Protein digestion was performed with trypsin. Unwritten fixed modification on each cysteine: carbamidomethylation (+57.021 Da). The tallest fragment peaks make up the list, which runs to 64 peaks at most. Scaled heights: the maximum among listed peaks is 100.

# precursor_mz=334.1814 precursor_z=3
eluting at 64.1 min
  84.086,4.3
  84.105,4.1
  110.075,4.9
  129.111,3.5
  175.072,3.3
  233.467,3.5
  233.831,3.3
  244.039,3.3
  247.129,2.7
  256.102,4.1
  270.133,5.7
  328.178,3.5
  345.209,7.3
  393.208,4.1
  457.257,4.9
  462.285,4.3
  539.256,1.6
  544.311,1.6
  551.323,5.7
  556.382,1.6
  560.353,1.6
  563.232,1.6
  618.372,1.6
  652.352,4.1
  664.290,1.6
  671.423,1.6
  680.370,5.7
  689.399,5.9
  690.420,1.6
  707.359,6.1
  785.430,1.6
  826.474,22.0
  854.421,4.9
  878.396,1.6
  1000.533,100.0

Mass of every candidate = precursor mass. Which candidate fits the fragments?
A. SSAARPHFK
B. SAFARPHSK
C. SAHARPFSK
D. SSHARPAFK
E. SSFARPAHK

Pick D, SSHARPAFK.

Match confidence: very high, 99%
Peak assignments: 618.372 y5+ | 689.399 y6+ | 345.209 y6++ | 826.474 y7+ | 457.257 y8++ | 175.072 b2+ | 270.133 b5++ | 707.359 b7+ | 854.421 b8+ | 328.178 parent-H2O+++ | 1000.533 parent+